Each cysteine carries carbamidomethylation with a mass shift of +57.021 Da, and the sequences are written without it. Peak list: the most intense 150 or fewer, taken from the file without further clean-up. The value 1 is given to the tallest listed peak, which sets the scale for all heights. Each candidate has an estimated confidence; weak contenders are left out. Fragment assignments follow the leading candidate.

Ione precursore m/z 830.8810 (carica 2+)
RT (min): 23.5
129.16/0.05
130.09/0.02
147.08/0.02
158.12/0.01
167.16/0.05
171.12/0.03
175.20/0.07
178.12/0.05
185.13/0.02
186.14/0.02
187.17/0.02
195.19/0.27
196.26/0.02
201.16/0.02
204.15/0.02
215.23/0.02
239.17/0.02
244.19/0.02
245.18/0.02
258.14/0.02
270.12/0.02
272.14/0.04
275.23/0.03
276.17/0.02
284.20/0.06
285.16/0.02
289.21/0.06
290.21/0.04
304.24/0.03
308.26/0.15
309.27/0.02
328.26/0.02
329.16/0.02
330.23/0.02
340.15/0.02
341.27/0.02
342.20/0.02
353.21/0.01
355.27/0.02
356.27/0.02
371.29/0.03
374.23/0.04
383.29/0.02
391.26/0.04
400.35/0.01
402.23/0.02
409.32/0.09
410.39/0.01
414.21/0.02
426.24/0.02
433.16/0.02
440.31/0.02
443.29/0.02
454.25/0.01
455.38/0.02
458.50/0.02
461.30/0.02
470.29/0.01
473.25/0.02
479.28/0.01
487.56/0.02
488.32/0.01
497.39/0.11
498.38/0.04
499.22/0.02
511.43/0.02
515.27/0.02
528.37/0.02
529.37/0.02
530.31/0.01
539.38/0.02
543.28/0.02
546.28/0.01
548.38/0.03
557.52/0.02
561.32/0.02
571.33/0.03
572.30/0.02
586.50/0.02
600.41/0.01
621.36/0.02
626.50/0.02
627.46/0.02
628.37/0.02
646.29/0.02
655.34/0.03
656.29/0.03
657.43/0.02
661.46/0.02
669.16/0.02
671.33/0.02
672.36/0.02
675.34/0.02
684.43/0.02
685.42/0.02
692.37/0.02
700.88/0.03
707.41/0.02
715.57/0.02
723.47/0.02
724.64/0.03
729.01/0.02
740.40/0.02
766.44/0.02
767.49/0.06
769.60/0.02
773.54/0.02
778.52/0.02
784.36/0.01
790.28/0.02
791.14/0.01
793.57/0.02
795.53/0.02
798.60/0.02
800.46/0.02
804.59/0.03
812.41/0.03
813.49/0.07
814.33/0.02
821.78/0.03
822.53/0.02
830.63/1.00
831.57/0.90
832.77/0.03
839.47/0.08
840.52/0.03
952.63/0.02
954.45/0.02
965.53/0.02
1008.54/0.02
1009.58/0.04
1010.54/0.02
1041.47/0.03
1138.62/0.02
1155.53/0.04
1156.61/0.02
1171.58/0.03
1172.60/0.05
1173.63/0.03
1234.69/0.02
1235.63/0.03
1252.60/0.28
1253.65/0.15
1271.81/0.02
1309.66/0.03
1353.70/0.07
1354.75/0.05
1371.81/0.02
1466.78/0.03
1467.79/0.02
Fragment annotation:
1252.60 → y11
195.19 → b2
308.26 → b3
1253.65 → y11 isotope
409.32 → b4
839.47 → y7
1353.70 → y12
175.20 → y1
1354.75 → y12 isotope
167.16 → a2
1155.53 → y10
391.26 → b4-H2O
821.78 → precursor-H2O++
571.33 → b11++
304.24 → y2
1466.78 → y13
1041.47 → y9
840.52 → y7 isotope
1235.63 → y11-NH3
1156.61 → y10 isotope
954.45 → y8
692.37 → y6
1467.79 → y13 isotope
1234.69 → y11-H2O
1138.62 → y10-NH3
621.36 → y5
675.34 → y6-NH3
707.41 → b7
410.39 → b4 isotope
Leading candidate: GHLTPNSDFATSEER
Confidence: 99%
Theoretical neutral mass: 1659.7489 Da
Mass error: -0.9 ppm
Protein match: Uncharacterized protein (A0A913X909)
Organism: Exaiptasia diaphana
Measured neutral mass: 1659.747 Da
Order taken from the database: G1-H2, S12-E13

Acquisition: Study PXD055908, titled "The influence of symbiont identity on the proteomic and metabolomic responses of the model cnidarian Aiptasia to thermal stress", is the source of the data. The sample analysed here came from Exaiptasia diaphana. Protein digestion was performed with trypsin. Acquisition details: instrument Orbitrap Fusion Lumos, fragmentation HCD. Fragment tolerance: 0.5 m/z.